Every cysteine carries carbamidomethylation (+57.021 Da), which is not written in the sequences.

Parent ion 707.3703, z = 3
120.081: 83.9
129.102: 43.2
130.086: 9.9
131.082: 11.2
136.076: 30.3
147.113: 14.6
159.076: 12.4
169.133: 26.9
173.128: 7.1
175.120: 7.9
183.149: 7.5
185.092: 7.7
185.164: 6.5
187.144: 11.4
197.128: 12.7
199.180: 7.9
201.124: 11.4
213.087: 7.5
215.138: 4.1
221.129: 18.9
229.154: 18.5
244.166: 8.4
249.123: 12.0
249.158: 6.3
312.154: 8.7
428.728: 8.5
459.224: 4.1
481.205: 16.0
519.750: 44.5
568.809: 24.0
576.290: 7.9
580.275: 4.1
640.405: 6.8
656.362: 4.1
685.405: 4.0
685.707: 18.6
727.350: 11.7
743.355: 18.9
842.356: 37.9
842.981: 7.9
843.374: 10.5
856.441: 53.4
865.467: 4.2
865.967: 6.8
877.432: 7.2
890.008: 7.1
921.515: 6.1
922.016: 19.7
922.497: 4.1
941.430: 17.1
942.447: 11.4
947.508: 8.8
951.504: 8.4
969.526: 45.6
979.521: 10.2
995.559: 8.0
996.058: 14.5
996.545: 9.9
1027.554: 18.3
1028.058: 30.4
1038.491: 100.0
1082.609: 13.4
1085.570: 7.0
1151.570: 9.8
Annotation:
147.113  y1 +K
481.205  y4 +CSS
580.275  y5 +V
727.350  y6 +F
941.430  y8 +VD
1038.491  y9 +P
519.750  y9^2
1151.570  y10 +L
576.290  y10^2
743.355  b7
856.441  b8 +L
428.728  b8^2
969.526  b9 +I
1082.609  b10 +L
129.102  y1-H2O
130.086  y1-NH3
249.123  b5-H2O^2
951.504  b9-H2O
169.133  internal PV-CO
197.128  internal PV
312.154  internal PVD
459.224  internal PVDF
120.081  imm F
Ranked matches:
#1 AEEKGVELILPVDFVCSSK (prob. 0.99)
Chemical formula: C94H154N22O31S
Calculated mass: 2119.0871 Da
Error: +0.9 ppm
Share of listed intensity explained: 55%
Bonds covered: 9 of 18
Observed mass: 2119.089 Da
Order taken from the database: A1-E7, V12-D13, C16-S18

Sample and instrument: Peptides were produced with trypsin as the protease. Fragmentation | HCD.